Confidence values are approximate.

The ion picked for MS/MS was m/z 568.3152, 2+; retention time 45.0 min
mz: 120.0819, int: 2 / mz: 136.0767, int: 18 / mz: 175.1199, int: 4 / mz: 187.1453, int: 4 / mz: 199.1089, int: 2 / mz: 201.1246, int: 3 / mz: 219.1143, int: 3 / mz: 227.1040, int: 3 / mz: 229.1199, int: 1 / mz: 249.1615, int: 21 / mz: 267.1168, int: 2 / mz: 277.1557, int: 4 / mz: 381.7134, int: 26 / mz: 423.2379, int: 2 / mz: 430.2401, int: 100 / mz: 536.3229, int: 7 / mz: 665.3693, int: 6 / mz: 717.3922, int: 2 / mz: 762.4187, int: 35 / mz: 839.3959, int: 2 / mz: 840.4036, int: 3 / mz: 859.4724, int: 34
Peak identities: 175.12 (y1+) | 423.24 (y3+) | 536.32 (y4+) | 665.37 (y5+) | 762.42 (y6+) | 381.71 (y6++) | 859.47 (y7+) | 430.24 (y7++) | 277.16 (b2+) | 249.16 (a2+) | 199.11 (int(PE-CO)) | 227.10 (int(PE)) | 120.08 (immonium F) | 136.08 (immonium Y)
Likeliest peptide: LYPPELFTR, almost certain, 99%
Modifications: none
Chemical formula: C55H82N12O14
Monoisotopic mass: 1134.6073 Da
Intensity explained: 93%
Cleavages seen: 6 of 8
Source protein: Surfeit locus protein 2 (SURF2, Q15527)
Measured neutral mass: 1134.616 Da
Order not fixed by the main ion series: L1-Y2, F7-T8

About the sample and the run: Sampled organism(s): Homo sapiens. The data were collected using HCD fragmentation.